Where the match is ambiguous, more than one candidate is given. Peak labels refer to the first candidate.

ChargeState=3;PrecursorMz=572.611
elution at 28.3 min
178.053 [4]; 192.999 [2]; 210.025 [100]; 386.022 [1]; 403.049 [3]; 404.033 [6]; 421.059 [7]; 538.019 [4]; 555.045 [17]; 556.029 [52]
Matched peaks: no assignments
Putative IDs: unknown

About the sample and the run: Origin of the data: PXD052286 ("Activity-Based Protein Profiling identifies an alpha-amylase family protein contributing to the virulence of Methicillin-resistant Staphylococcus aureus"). The sample was taken from Staphylococcus aureus. The sample: strain: USA300 JE2; material: cells; medium: tryptic soy agar with 100 mM MgCl2; time: 24 h growth; extract: streptavidin enrichment of probe-labelled proteins. Digestion: trypsin. MS instrument: LTQ Orbitrap | fragmentation: CID.